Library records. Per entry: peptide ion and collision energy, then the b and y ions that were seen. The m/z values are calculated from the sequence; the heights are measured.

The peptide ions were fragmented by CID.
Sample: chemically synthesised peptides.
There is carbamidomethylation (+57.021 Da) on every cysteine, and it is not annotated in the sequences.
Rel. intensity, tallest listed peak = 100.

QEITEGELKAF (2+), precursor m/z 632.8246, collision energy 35
<peaks>
(237.12 38) [y2];
(258.11 17) [b2];
(365.22 42) [y3];
(371.19 18) [b3];
(397.21 1) [y7(2+)];
(447.73 6) [y8(2+)];
(472.24 12) [b4];
(478.30 59) [y4];
(504.27 14) [y9(2+)];
(514.77 17) [b9(2+)];
(550.29 100) [b10(2+)];
(601.28 19) [b5];
(607.34 11) [y5];
(658.30 11) [b6];
(664.37 91) [y6];
(787.35 14) [b7];
(793.41 36) [y7];
(894.46 58) [y8];
(900.43 34) [b8];
(1007.54 32) [y9];
(1028.53 32) [b9];
(1099.56 6) [b10];
(1136.58 2) [y10]
</peaks>

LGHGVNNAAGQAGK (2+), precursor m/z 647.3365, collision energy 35
<peaks>
(204.13 2) [y2];
(275.17 4) [y3];
(301.67 1) [y7(2+)];
(308.17 6) [b3];
(365.19 2) [b4];
(382.20 1) [b8(2+)];
(403.23 1) [y4];
(415.71 1) [y9(2+)];
(446.23 1) [b10(2+)];
(460.25 7) [y5];
(464.26 9) [b5];
(465.24 2) [y10(2+)];
(493.75 1) [y11(2+)];
(510.25 1) [b11(2+)];
(531.29 5) [y6];
(545.77 1) [b12(2+)];
(562.28 100) [y12(2+)];
(578.30 3) [b6];
(590.79 9) [y13(2+)];
(602.33 4) [y7];
(692.35 2) [b7];
(716.37 5) [y8];
(763.38 4) [b8];
(830.41 17) [y9];
(834.42 5) [b9];
(891.44 1) [b10];
(929.48 7) [y10];
(986.50 28) [y11];
(1019.50 6) [b11];
(1090.54 5) [b12];
(1123.56 1) [y12];
(1147.56 2) [b13];
(1180.58 1) [y13]
</peaks>

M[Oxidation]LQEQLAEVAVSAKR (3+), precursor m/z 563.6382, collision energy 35
<peaks>
(175.12 2) [y1];
(231.15 1) [y4(2+)];
(261.13 14) [b2];
(280.68 2) [y5(2+)];
(303.21 1) [y2];
(316.20 2) [y6(2+)];
(365.73 4) [y7(2+)];
(374.25 3) [y3];
(389.19 12) [b3];
(430.25 5) [y8(2+)];
(461.28 10) [y4];
(465.77 17) [y9(2+)];
(518.23 15) [b4];
(522.31 25) [y10(2+)];
(560.35 1) [y5];
(586.34 20) [y11(2+)];
(631.39 12) [y6];
(646.29 2) [b5];
(650.86 49) [y12(2+)];
(714.89 100) [y13(2+)];
(730.46 8) [y7];
(757.90 1) [b14(2+)];
(759.37 3) [b6];
(771.44 24) [y14(2+)];
(830.41 2) [b7];
(859.50 4) [y8];
(930.54 3) [y9];
(959.45 6) [b8];
(1043.62 1) [y10];
(1058.52 1) [b9];
(1129.56 1) [b10];
(1171.68 1) [y11];
(1228.62 1) [b11];
(1300.72 1) [y12];
(1315.66 1) [b12];
(1386.69 1) [b13]
</peaks>

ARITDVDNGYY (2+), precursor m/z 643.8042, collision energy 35
<peaks>
(182.08 2) [y1];
(228.15 1) [b2];
(279.16 1) [b5(2+)];
(341.23 2) [b3];
(345.14 9) [y2];
(386.20 1) [b7(2+)];
(402.17 3) [y3];
(442.28 5) [b4];
(443.22 1) [b8(2+)];
(471.74 7) [b9(2+)];
(516.21 4) [y4];
(553.27 100) [b10(2+)];
(557.30 8) [b5];
(608.29 2) [y10(2+)];
(631.24 11) [y5];
(656.37 23) [b6];
(730.30 4) [y6];
(771.40 10) [b7];
(845.33 2) [y7];
(885.44 9) [b8];
(942.46 22) [b9];
(946.38 1) [y8];
(1059.46 2) [y9];
(1105.53 43) [b10]
</peaks>

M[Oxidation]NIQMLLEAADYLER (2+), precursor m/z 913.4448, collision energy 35
<peaks>
(262.09 4) [b2];
(304.16 8) [y2];
(375.17 28) [b3];
(417.25 16) [y3];
(419.21 4) [y7(2+)];
(483.73 3) [y8(2+)];
(503.23 20) [b4];
(540.27 9) [y9(2+)];
(580.31 36) [y4];
(596.81 2) [y10(2+)];
(634.27 25) [b5];
(662.33 8) [y11(2+)];
(695.34 55) [y5];
(726.36 22) [y12(2+)];
(747.35 51) [b6];
(766.37 66) [y6];
(837.41 100) [y7];
(839.93 27) [y14(2+)];
(860.44 47) [b7];
(966.45 98) [y8];
(989.48 44) [b8];
(1060.52 42) [b9];
(1079.54 85) [y9];
(1131.55 39) [b10];
(1192.62 57) [y10];
(1246.58 27) [b11];
(1323.66 38) [y11];
(1409.64 19) [b12];
(1451.72 52) [y12];
(1522.73 15) [b13];
(1564.80 16) [y13];
(1651.77 34) [b14];
(1678.85 1) [y14]
</peaks>

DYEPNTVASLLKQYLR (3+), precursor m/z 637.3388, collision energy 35
<peaks>
(279.10 100) [b2];
(288.20 1) [y2];
(290.17 1) [y4(2+)];
(354.21 2) [y5(2+)];
(410.76 2) [y6(2+)];
(467.30 2) [y7(2+)];
(505.19 7) [b4];
(510.81 5) [y8(2+)];
(546.33 20) [y9(2+)];
(579.32 8) [y4];
(595.87 19) [y10(2+)];
(619.24 9) [b5];
(646.39 8) [y11(2+)];
(666.35 1) [b12(2+)];
(703.41 12) [y12(2+)];
(707.42 3) [y5];
(730.38 1) [b13(2+)];
(819.35 5) [b7];
(820.50 4) [y6];
(868.45 1) [b15(2+)];
(890.39 1) [b8];
(897.99 1) [y15(2+)];
(933.59 1) [y7];
(977.42 1) [b9];
(1020.62 1) [y8];
(1090.51 1) [b10];
(1091.66 1) [y9];
(1190.73 1) [y10];
(1203.59 1) [b11];
(1291.77 1) [y11];
(1331.68 1) [b12];
(1459.74 1) [b13]
</peaks>

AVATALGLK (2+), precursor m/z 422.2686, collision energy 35
<peaks>
(147.11 1) [y1];
(171.11 27) [b2];
(242.15 5) [b3];
(251.17 1) [y5(2+)];
(260.20 1) [y2];
(317.22 3) [y3];
(337.22 4) [y7(2+)];
(343.20 3) [b4];
(386.75 2) [y8(2+)];
(430.30 3) [y4];
(501.34 5) [y5];
(527.32 3) [b6];
(584.34 1) [b7];
(602.39 12) [y6];
(673.42 100) [y7];
(697.42 3) [b8];
(772.49 1) [y8]
</peaks>

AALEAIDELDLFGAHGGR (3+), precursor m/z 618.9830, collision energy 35
<peaks>
(175.12 1) [y1];
(232.14 1) [y2];
(249.13 1) [y5(2+)];
(256.17 7) [b3];
(277.64 2) [y6(2+)];
(289.16 1) [y3];
(351.18 2) [y7(2+)];
(385.21 11) [b4];
(407.72 2) [y8(2+)];
(426.22 2) [y4];
(456.25 11) [b5];
(465.23 6) [y9(2+)];
(497.26 4) [y5];
(521.78 5) [y10(2+)];
(554.28 1) [y6];
(569.33 12) [b6];
(586.30 11) [y11(2+)];
(643.81 35) [y12(2+)];
(684.36 3) [b7];
(700.35 76) [y13(2+)];
(701.35 15) [y7];
(735.87 100) [y14(2+)];
(783.89 1) [b15(2+)];
(800.39 98) [y15(2+)];
(812.40 1) [b16(2+)];
(813.40 2) [b8];
(814.43 2) [y8];
(840.92 1) [b17(2+)];
(856.93 64) [y16(2+)];
(892.45 3) [y17(2+)];
(926.48 2) [b9];
(929.46 1) [y9];
(1041.51 1) [b10];
(1042.54 1) [y10];
(1154.59 1) [b11];
(1171.59 1) [y11];
(1286.61 1) [y12];
(1301.66 1) [b12];
(1358.68 1) [b13];
(1429.72 1) [b14]
</peaks>

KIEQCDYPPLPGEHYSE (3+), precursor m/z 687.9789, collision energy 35
<peaks>
(235.09 1) [y2];
(242.19 1) [b2];
(250.15 1) [b4(2+)];
(268.11 1) [y4(2+)];
(330.16 1) [b5(2+)];
(361.14 1) [y6(2+)];
(371.23 1) [b3];
(398.16 1) [y3];
(409.67 30) [y7(2+)];
(466.21 1) [y8(2+)];
(469.21 5) [b7(2+)];
(499.29 1) [b4];
(514.74 2) [y9(2+)];
(517.73 13) [b8(2+)];
(535.21 1) [y4];
(563.26 100) [y10(2+)];
(566.26 4) [b9(2+)];
(622.80 48) [b10(2+)];
(644.80 2) [y11(2+)];
(659.32 1) [b5];
(664.26 1) [y5];
(671.33 4) [b11(2+)];
(721.28 1) [y6];
(764.36 2) [b13(2+)];
(774.35 5) [b6];
(782.32 1) [y13(2+)];
(818.33 41) [y7];
(832.89 1) [b14(2+)];
(846.35 1) [y14(2+)];
(910.88 1) [y15(2+)];
(914.42 2) [b15(2+)];
(931.42 2) [y8];
(937.41 49) [b7];
(957.94 11) [b16(2+)];
(967.42 2) [y16(2+)];
(1028.47 21) [y9];
(1034.46 1) [b8];
(1125.52 5) [y10];
(1131.51 1) [b9];
(1244.60 9) [b10];
(1288.58 1) [y11]
</peaks>

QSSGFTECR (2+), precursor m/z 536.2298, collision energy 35
<peaks>
(175.12 2) [y1];
(216.10 5) [b2];
(283.12 1) [y4(2+)];
(303.13 1) [b3];
(335.15 33) [y2];
(356.66 1) [y5(2+)];
(360.15 1) [b4];
(385.17 1) [y6(2+)];
(428.68 17) [y7(2+)];
(464.19 31) [y3];
(472.20 4) [y8(2+)];
(507.22 3) [b5];
(565.24 100) [y4];
(608.27 1) [b6];
(712.31 12) [y5];
(737.31 3) [b7];
(769.33 12) [y6];
(856.36 17) [y7];
(897.34 1) [b8];
(943.39 3) [y8]
</peaks>

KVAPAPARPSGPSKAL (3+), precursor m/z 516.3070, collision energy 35
<peaks>
(150.11 1) [b3(2+)];
(166.12 1) [y3(2+)];
(203.14 4) [y2];
(209.64 1) [y4(2+)];
(228.17 3) [b2];
(234.15 1) [b5(2+)];
(258.16 1) [y5(2+)];
(299.21 6) [b3];
(318.20 1) [b7(2+)];
(330.19 1) [y7(2+)];
(331.23 1) [y3];
(378.72 1) [y8(2+)];
(396.25 2) [b8(2+)];
(396.26 2) [b4];
(418.27 1) [y4];
(467.30 29) [b5];
(488.29 1) [b10(2+)];
(492.29 1) [y10(2+)];
(540.81 20) [y11(2+)];
(564.35 1) [b6];
(565.33 1) [b12(2+)];
(572.34 1) [y6];
(576.33 5) [y12(2+)];
(608.84 9) [b13(2+)];
(624.86 51) [y13(2+)];
(635.39 4) [b7];
(659.37 1) [y7];
(660.38 100) [y14(2+)];
(672.89 27) [b14(2+)];
(709.91 67) [y15(2+)];
(756.43 2) [y8];
(791.49 1) [b8];
(888.54 1) [b9];
(912.53 1) [y9];
(975.57 1) [b10];
(983.56 1) [y10];
(1032.59 1) [b11];
(1080.62 3) [y11];
(1151.65 1) [y12];
(1216.68 1) [b13];
(1248.71 1) [y13]
</peaks>

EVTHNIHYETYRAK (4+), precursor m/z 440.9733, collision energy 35
<peaks>
(147.11 3) [y1];
(187.63 1) [y3(2+)];
(213.46 1) [y5(3+)];
(218.15 1) [y2];
(229.12 2) [b2];
(234.12 1) [b4(2+)];
(256.47 1) [y6(3+)];
(269.16 1) [y4(2+)];
(277.81 1) [b7(3+)];
(310.83 3) [y7(3+)];
(319.68 14) [y5(2+)];
(330.17 1) [b3];
(356.51 19) [y8(3+)];
(374.25 4) [y3];
(384.21 41) [y6(2+)];
(394.21 16) [y9(3+)];
(408.86 30) [b10(3+)];
(416.21 2) [b7(2+)];
(432.22 100) [y10(3+)];
(463.21 1) [b11(3+)];
(465.74 59) [y7(2+)];
(467.22 5) [b4];
(477.91 1) [y11(3+)];
(511.59 67) [y12(3+)];
(515.25 2) [b12(3+)];
(534.27 21) [y8(2+)];
(537.31 6) [y4];
(538.93 93) [b13(3+)];
(544.61 1) [y13(3+)];
(562.26 4) [b9(2+)];
(590.81 1) [y9(2+)];
(612.79 1) [b10(2+)];
(638.36 13) [y5];
(647.83 10) [y10(2+)];
(694.32 1) [b11(2+)];
(694.35 1) [b6];
(716.36 1) [y11(2+)];
(767.40 5) [y6];
(816.42 1) [y13(2+)];
(930.47 2) [y7];
(1123.52 1) [b9]
</peaks>